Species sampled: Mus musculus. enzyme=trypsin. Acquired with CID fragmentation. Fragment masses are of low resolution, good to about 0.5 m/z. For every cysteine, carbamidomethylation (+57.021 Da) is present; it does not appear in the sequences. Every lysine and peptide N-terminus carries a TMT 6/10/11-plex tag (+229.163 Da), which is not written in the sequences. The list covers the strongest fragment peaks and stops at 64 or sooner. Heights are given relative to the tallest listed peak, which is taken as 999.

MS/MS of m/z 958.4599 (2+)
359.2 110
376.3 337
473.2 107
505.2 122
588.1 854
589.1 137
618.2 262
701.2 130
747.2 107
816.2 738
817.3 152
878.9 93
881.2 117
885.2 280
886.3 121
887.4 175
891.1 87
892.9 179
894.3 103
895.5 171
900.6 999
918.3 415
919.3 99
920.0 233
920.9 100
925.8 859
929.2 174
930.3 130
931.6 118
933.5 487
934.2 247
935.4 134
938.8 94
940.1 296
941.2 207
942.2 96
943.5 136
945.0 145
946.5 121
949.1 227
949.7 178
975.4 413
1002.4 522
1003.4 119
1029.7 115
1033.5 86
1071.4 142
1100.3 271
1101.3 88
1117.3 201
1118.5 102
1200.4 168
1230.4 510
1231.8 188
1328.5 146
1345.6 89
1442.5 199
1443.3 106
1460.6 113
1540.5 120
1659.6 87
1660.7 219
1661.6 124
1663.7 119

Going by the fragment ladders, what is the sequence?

In neutral form, the 2+ precursor at m/z 958.4599 has a mass of 1914.905 Da.

In the y series, reading runs from the C-terminus and begins at water plus a proton (19.018):
y1 376.3: +357.3 = K(+229.16)
y2 505.2: +128.9 = E
y3 618.2: +113.0 = L/I
y4 747.2: +129.0 = E
y5 933.5: +186.3 = W
y 1100.3: +166.8 = a stretch that the mass alone does not identify
y 1328.5: +228.2 = a gap that fits D + L/I, or E + V, or M + P, or N + N (order open)
What is left from the last y ion to MH+: 587.4 = a stretch that the mass alone does not identify

Beginning at a proton (1.007), read the b ions from the N-terminus:
b2 473.2: +472.2 = a gap that fits D + Q, or E + N, or G + W, or R + S, after taking off the terminal +229.16 (order open)
b3 588.1: +114.9 = D
b4 701.2: +113.1 = L/I
b5 816.2: +115.0 = D
b 1540.5: +724.3 = a stretch that the mass alone does not identify
End of the b ladder to MH+ - H2O: 357.4 = K(+229.16)

That gives (472.2 Da)DLD(166.8 Da)WELEK; these steps do not settle the rest. Any L could be I.

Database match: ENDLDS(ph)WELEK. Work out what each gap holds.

(tmt)-EN accounts for the 472.2 gap (calc. 472.248).
S(ph) accounts for the 166.8 gap (calc. 166.998).
Peptide mass: 1914.902 Da (calculated).

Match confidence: secure
Fragment annotation: b3 at 588.1, b5 at 816.2, y6-H3PO4 at 1002.4, y8-H3PO4 at 1230.4, y5 at 933.5, y1 at 376.3, b6-H3PO4 at 885.2, y6 at 1100.3, y3 at 618.2, parent-H2O++ at 949.1, y7-H3PO4 at 1117.3, b10-H3PO4 at 1442.5, b8-H3PO4 at 1200.4, b5 isotope at 817.3, y8 at 1328.5, b7-H3PO4 at 1071.4, b3 isotope at 589.1, b4 at 701.2, y2 at 505.2, b6-H3PO4 isotope at 886.3, b10 at 1540.5, y6-H3PO4 isotope at 1003.4, b1 or y1-NH3 at 359.2, y4 at 747.2, b2 at 473.2, y9-H3PO4 at 1345.6, y6 isotope at 1101.3